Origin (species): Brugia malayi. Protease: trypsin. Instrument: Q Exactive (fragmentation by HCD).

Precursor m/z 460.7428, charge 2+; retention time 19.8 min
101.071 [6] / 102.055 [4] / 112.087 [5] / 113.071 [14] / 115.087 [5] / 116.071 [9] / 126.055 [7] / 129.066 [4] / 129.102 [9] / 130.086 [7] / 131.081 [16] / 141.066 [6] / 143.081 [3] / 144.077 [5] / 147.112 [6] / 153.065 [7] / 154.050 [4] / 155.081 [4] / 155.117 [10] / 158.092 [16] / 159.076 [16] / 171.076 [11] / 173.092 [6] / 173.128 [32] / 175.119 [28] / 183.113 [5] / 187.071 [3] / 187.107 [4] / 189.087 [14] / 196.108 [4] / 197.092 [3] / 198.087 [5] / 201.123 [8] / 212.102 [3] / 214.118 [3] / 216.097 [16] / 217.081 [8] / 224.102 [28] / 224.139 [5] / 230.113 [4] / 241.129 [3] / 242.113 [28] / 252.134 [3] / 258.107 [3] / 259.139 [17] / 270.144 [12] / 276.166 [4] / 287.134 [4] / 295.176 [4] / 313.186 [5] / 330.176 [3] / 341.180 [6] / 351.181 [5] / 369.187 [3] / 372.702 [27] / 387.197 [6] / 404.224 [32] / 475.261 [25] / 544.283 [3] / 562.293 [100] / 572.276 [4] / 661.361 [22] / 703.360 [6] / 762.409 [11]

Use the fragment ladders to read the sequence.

From precursor m/z 460.7428 and charge 2+, the neutral mass comes to 919.471 Da.

In the y series, reading runs from the C-terminus and begins at water plus a proton (19.018):
y1 175.119: +156.101 = R
y2 276.166: +101.047 = T
y? 404.224: +128.058 = possibly Q, or A + G (order not shown)
y? 475.261: +71.037 = A
y? 562.293: +87.032 = S
y? 661.361: +99.068 = V
y? 762.409: +101.048 = T
Remaining mass between the last y ion and MH+: 158.07 = possibly A + S, or G + T (order not shown)

Combined: {158.07}TVSA{128.058}TR. These steps give only the mass of each gap.

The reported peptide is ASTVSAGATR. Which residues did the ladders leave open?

158.07 = AS (calculated 158.069)
128.058 = GA (calculated 128.059)
Whole peptide: calculated 919.472 Da, measured 919.471.

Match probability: 0.99
Peak assignments:
101.071 → int. AG-CO
112.087 → immonium R-NH3
129.066 → int. AG
131.081 → a(2)
141.066 → b(2)-H2O
155.081 → int. AT-H2O
158.092 → y(1)-NH3
159.076 → b(2)
171.076 → int. ST-H2O
173.092 → int. AT
173.128 → int. TV-CO
175.119 → y(1)
183.113 → int. TV-H2O
187.107 → int. VS
189.087 → int. ST
198.087 → int. SAG-H2O
201.123 → int. TV
212.102 → int. GAT-H2O
216.097 → int. SAG
230.113 → int. GAT
242.113 → b(3)-H2O
259.139 → y(2)-NH3
276.166 → y(2)
287.134 → int. SAGA
330.176 → y(3)-NH3
341.180 → b(4)-H2O
372.702 → y(8)-H2O^2
387.197 → y(4)-NH3
404.224 → y(4)
475.261 → y(5)
544.283 → y(6)-H2O
562.293 → y(6)
661.361 → y(7)
762.409 → y(8)